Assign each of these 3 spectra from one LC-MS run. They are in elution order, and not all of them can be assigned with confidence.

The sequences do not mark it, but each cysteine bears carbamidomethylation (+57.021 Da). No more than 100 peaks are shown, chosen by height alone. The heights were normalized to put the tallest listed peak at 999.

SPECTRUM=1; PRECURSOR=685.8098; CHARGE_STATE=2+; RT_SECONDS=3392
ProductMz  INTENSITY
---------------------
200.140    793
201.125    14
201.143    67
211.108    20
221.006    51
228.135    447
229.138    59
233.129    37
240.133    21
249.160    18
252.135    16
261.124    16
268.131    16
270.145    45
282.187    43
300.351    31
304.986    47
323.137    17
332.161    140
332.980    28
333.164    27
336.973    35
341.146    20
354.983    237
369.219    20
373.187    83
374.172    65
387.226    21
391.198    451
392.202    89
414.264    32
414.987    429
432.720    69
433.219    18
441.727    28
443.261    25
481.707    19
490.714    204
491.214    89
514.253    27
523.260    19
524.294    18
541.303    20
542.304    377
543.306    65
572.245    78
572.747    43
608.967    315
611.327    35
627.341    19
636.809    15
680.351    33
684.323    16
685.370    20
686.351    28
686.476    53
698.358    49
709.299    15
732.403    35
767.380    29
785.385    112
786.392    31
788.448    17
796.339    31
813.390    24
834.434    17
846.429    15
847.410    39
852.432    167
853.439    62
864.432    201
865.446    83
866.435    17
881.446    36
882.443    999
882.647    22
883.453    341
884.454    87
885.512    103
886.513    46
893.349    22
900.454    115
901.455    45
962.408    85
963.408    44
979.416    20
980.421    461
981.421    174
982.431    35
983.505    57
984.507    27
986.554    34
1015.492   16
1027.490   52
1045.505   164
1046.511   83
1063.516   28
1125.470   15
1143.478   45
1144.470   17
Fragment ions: 200.140 a2, 201.143 a2 13C, 211.108 b2-NH3, 228.135 b2, 229.138 b2 13C, 233.129 int. YP-CO, 261.124 int. YP, 282.187 y2, 373.187 b3-H2O, 374.172 b3-NH3, 391.198 b3, 392.202 b3 13C, 441.727 y8-H3PO4^2, 481.707 y8-H2O^2, 490.714 y8^2, 491.214 y8^2 13C, 523.260 y9-H3PO4^2, 524.294 y4-H2O, 542.304 y4, 543.306 y4 13C, 572.245 y9^2, 572.747 y9^2 13C, 611.327 y5-H3PO4, 698.358 y6-H3PO4, 709.299 y5, 785.385 y7-H3PO4, 786.392 y7-H3PO4 13C, 796.339 y6, 882.443 y8-H3PO4, 883.453 y8-H3PO4 13C, 884.454 y8-H3PO4 13C2, 962.408 y8-H2O, 963.408 y8-H2O 13C, 980.421 y8, 981.421 y8 13C, 982.431 y8 13C2, 1045.505 y9-H3PO4, 1046.511 y9-H3PO4 13C, 1125.470 y9-H2O, 1143.478 y9
Putative IDs:
* NLYPSSS[+79.9663]PYTR[+6.0201] - 98%
Formula: C51[13C]6H86N15O22P
Theoretical neutral mass: 1369.6011 Da
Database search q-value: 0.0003
Protein's organism: Homo sapiens

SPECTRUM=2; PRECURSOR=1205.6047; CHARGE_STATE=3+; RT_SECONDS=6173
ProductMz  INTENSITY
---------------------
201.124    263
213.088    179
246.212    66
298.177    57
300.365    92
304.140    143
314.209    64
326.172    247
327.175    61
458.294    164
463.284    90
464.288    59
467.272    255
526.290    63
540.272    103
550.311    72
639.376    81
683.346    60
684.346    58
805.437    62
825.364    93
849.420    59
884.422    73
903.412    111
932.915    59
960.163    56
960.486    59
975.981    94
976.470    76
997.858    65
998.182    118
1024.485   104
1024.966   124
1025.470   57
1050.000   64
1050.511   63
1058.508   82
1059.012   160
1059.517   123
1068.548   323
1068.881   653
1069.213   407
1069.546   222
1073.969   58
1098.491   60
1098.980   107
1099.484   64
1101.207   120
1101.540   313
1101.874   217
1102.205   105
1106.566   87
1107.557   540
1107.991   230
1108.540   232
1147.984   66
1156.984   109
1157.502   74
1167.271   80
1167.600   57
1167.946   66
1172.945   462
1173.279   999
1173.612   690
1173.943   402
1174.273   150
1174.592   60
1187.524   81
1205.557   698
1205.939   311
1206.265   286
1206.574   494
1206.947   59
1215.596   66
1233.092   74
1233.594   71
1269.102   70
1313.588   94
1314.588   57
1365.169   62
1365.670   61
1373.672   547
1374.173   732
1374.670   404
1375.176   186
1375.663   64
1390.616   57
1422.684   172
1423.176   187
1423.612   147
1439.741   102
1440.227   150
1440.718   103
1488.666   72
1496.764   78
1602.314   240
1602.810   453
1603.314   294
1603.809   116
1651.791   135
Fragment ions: 201.124 b2, 314.209 b3, 326.172 int. IPD, 327.175 int. IPD 13C, 458.294 int. PDIK[+4.0251], 526.290 b5, 540.272 y4, 639.376 b6, 932.915 y15^2, 1101.207 y29^3, 1101.540 y29^3 13C, 1101.874 y29^3 13C2, 1102.205 y29^3 13C3, 1172.945 p-H3PO4^3, 1173.279 p-H3PO4^3 13C, 1173.612 p-H3PO4^3 13C2, 1173.943 p-H3PO4^3 13C3, 1215.596 y10-H3PO4, 1233.092 y22-H3PO4^2, 1233.594 y22-H3PO4^2 13C, 1313.588 y10, 1314.588 y10 13C, 1373.672 y25-H3PO4^2, 1374.173 y25-H3PO4^2 13C, 1374.670 y25-H3PO4^2 13C2, 1375.176 y25-H3PO4^2 13C3, 1439.741 y26-H3PO4^2, 1602.314 y29-H3PO4^2, 1602.810 y29-H3PO4^2 13C, 1603.314 y29-H3PO4^2 13C2, 1603.809 y29-H3PO4^2 13C3
Putative IDs:
* SLIPDIK[+4.0251]PLAGQEAVVDLHADDSR[+6.0201]IS[+79.9663]EDETER[+6.0201] - 85%
* something else - 15%
Formula: C137[13C]12H241[2H]4N42O59P
Theoretical neutral mass: 3613.7853 Da
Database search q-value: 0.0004
Protein's organism: Homo sapiens

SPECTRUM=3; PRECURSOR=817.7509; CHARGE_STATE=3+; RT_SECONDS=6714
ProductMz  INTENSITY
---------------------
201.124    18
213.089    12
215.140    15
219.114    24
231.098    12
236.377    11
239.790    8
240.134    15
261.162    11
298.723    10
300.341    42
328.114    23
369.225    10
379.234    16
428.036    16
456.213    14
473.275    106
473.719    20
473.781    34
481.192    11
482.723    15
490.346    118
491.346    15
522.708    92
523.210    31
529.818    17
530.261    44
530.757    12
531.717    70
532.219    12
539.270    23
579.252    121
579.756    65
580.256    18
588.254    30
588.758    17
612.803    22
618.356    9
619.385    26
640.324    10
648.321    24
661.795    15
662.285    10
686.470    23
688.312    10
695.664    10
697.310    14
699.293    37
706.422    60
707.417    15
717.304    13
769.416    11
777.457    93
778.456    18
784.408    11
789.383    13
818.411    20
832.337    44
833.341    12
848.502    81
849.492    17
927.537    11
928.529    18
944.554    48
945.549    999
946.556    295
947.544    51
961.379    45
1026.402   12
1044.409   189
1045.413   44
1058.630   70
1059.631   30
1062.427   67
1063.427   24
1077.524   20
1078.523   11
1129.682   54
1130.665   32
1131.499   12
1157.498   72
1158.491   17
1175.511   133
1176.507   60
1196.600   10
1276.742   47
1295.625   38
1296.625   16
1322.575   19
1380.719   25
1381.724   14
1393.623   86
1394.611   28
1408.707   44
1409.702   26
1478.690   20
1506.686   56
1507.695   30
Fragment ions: 213.089 int. ET-H2O, 215.140 int. TL, 219.114 int. FA, 231.098 int. ET, 240.134 int. PAA, 261.162 int. LF, 456.213 int. PAASE, 473.275 y9^2, 473.781 y9^2 13C, 481.192 b9^2, 482.723 b10-H3PO4^2, 490.346 y4, 491.346 y4 13C, 522.708 b10-H2O^2, 523.210 b10-H2O^2 13C, 529.818 y10^2, 531.717 b10^2, 532.219 b10^2 13C, 539.270 b11-H3PO4^2, 579.252 b11-H2O^2, 579.756 b11-H2O^2 13C, 580.256 b11-H2O^2 13C2, 588.254 b11^2, 588.758 b11^2 13C, 612.803 b12-H3PO4^2, 619.385 y5, 648.321 b13-H3PO4^2, 661.795 b12^2, 688.312 b13-H2O^2, 697.310 b13^2, 699.293 b7-H2O, 706.422 y6, 717.304 b7, 777.457 y7, 778.456 y7 13C, 832.337 b8, 833.341 b8 13C, 848.502 y8, 927.537 y9-H2O, 928.529 y9-NH3, 945.549 y9, 946.556 y9 13C, 961.379 b9, 1044.409 b10-H2O, 1045.413 b10-H2O 13C, 1058.630 y10, 1059.631 y10 13C, 1062.427 b10, 1063.427 b10 13C, 1077.524 b11-H3PO4, 1078.523 b11-H3PO4 13C, 1129.682 y11, 1157.498 b11-H2O, 1158.491 b11-H2O 13C, 1175.511 b11, 1176.507 b11 13C, 1276.742 y12, 1295.625 b13-H3PO4, 1296.625 b13-H3PO4 13C, 1322.575 b12, 1393.623 b13, 1408.707 b14-H3PO4, 1409.702 b14-H3PO4 13C, 1506.686 b14, 1507.695 b14 13C
Putative IDs:
* R[+6.0201]GSS[+79.9663]GSVDETLFALPAASEPVIR[+6.0201] - 40%
* R[+6.0201]GS[+79.9663]SGSVDETLFALPAASEPVIR[+6.0201] - 40%
* R[+6.0201]GSSGS[+79.9663]VDETLFALPAASEPVIR[+6.0201] - 20%
Localization is not certain.
Protein's organism: Homo sapiens

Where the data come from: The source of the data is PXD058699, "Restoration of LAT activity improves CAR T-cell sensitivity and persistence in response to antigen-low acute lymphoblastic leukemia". The specimen is from Homo sapiens. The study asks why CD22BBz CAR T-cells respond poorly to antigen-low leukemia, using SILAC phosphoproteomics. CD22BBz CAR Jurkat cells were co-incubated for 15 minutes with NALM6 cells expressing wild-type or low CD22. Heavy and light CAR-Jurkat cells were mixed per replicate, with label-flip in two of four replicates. Experimental condition: strain: Jurkat (CD22BBz CAR clone) co-incubated with NALM6; material: cells; time: 15 min co-incubation; extract: phosphopeptides (TiO2 and Fe-NTA enrichment); fraction: high pH fraction 11. Cleavage enzyme: trypsin. Instrument: Q Exactive HF-X, HCD.